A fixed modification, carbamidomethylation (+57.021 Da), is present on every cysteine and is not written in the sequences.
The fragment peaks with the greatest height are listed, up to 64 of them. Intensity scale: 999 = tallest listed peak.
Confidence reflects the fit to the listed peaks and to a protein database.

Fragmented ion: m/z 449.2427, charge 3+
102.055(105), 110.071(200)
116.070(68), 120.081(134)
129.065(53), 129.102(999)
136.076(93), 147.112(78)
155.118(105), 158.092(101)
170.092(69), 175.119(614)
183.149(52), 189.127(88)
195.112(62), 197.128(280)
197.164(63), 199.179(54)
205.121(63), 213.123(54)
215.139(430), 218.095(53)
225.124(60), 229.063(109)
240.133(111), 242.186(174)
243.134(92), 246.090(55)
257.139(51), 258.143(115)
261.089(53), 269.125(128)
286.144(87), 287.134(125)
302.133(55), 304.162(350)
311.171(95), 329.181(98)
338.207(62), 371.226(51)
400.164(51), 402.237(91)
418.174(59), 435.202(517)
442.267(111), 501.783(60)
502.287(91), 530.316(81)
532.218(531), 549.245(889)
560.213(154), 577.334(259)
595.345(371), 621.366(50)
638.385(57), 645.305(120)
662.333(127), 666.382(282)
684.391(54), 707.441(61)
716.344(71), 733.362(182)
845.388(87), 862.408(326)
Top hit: ELLKEALNMER
Assignment confidence: 99%
Other possibilities: none
Calculated monoisotopic mass: 1344.7071 Da
Share of listed intensity explained: 62%
Backbone bonds with an ion: 8 of 10
Peak identities: 549.245: y4; 175.119: y1; 532.218: y4-NH3; 435.202: y3; 215.139: a2; 595.345: b5-H2O; 304.162: y2; 862.408: y7; 666.382: b6-H2O; 733.362: y6; 242.186: int. LK; 662.333: y5; 287.134: y2-NH3; 645.305: y5-NH3; 258.143: int. KE; 240.133: int. KE-H2O; 442.267: int. LKEA; 102.055: a1; 158.092: y1-NH3; 329.181: int. KEA; 311.171: int. KEA-H2O; 243.134: b2; 845.388: y7-NH3; 716.344: y6-NH3; 338.207: b3-H2O; 225.124: b2-H2O; 418.174: y3-NH3; 246.090: int. NM; 684.391: b6; 261.089: int. ME; 218.095: int. NM-CO; 371.226: int. LKE

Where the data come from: Sample conditions: run type: standard. Fragmentation mode: HCD. Source: synthetic peptides.